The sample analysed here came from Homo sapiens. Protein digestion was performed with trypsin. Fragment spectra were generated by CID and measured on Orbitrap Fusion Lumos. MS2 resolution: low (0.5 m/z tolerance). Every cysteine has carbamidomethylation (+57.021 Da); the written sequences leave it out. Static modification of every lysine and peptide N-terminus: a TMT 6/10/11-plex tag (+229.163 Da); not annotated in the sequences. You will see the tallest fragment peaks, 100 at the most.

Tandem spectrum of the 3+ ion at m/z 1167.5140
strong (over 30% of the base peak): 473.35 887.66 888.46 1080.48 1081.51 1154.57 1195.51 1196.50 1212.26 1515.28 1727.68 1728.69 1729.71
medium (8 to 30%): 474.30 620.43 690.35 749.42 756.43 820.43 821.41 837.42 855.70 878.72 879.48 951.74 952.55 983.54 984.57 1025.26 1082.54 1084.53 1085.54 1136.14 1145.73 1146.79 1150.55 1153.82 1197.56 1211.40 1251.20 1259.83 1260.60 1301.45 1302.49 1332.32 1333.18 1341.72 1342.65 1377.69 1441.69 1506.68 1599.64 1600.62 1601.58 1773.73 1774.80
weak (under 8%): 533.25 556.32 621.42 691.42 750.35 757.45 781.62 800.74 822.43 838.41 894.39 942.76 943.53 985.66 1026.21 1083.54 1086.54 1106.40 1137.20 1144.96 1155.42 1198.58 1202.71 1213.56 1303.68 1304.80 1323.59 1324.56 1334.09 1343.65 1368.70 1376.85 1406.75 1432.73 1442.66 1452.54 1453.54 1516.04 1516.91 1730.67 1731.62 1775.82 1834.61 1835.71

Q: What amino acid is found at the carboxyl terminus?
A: That is lysine (K).

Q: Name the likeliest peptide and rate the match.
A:
* GCQDFGWDPCFQPDGYEQTYAEM[Oxidation]PK, 99%

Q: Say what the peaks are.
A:
mz,ion
473.35,y2
474.30,y2 M+1
620.43,y3
621.42,y3 M+1
690.35,b4
691.42,b4 M+1
749.42,y4
750.35,y4 M+1
820.43,y5
821.41,y5 M+1
837.42,b5
838.41,b5 M+1
887.66,y13 2+
894.39,b6
951.74,y14 2+
983.54,y6
984.57,y6 M+1
1025.26,y15 2+
1080.48,b7 or b16 2+
1084.53,y7
1085.54,y7 M+1
1136.14,b17-H2O 2+
1153.82,y17 2+
1195.51,b8
1196.50,b8 M+1
1211.40,y18 2+
1259.83,b19 2+
1332.32,b20-H2O 2+ or y20 2+
1341.72,y9
1342.65,y9 M+1
1452.54,b10
1453.54,b10 M+1
1599.64,b11
1727.68,b12
1773.73,y13
1774.80,y13 M+1

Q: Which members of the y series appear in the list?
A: y2, y3, y4, y5, y6, y7, y9, y13, y14, y15, y17 and y18.

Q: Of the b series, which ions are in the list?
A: b4, b5, b6, b8, b10, b11, b12 and b19.

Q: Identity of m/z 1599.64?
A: The annotation at m/z 1599.64 is b11, which stands for the first 11 residues (GCQDFGWDPCF), charge 1+.